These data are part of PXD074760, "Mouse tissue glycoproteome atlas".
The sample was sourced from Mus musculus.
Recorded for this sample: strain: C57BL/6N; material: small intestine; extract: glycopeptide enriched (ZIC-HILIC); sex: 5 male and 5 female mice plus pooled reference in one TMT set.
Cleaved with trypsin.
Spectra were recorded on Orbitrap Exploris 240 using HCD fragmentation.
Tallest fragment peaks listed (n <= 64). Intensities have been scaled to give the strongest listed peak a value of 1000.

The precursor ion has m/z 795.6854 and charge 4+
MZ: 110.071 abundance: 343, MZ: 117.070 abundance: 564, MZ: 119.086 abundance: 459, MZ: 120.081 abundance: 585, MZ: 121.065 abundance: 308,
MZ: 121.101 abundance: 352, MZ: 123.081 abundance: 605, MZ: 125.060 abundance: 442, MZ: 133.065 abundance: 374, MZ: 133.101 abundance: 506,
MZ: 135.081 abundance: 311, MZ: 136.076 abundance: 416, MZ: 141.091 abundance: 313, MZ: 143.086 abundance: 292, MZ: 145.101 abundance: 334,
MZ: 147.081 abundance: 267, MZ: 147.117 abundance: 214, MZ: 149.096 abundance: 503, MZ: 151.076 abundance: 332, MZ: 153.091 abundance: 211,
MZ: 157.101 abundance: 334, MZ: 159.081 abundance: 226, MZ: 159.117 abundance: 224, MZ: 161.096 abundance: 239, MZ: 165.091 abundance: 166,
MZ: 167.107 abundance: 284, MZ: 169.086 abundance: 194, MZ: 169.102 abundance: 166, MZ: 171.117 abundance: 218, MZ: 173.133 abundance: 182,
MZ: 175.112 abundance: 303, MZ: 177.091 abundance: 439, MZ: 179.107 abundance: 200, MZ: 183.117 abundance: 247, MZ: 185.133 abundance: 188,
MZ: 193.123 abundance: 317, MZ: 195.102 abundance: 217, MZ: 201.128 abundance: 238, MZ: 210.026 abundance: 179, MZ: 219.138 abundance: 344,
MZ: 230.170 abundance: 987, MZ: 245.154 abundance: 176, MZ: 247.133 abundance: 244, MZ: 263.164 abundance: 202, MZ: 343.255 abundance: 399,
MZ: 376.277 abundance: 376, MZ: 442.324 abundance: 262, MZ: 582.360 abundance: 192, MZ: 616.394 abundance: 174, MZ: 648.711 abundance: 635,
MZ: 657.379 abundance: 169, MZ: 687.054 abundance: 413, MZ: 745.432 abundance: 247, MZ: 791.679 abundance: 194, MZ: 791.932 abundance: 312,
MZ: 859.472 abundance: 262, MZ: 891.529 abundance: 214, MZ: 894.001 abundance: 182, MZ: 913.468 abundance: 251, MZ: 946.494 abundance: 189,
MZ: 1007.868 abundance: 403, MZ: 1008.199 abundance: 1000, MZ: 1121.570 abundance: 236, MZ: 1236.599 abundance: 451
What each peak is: 376.277 y1 +K[TMT6plex]; 582.360 y9^2; 648.711 y13^3; 687.054 y14^3 +D; 913.468 y20^3; 946.494 y21^3 +V; 343.255 b1 +[TMT6plex]-L; 442.324 b2 +V; 616.394 b4 +SS; 745.432 b5 +E; 859.472 b6 +N; 1121.570 b8 +FD; 1236.599 b9 +D; 891.529 y6-17; 120.081 imm. F; 136.076 imm. Y; 230.170 tag ion
Candidate: [TMT6plex]-LVSSENFDDYMK[TMT6plex]EVGVGFATRK[TMT6plex] (probable, 90%)
Calculated monoisotopic mass: 3178.6941 Da
Error: +5.8 ppm
Backbone bonds with an ion: 9 of 21
Source protein: Fatty acid-binding protein, adipocyte (Fabp4, P04117)
Position in protein: 11-32
Taxon: Mus musculus
Neutral mass: 3178.712 Da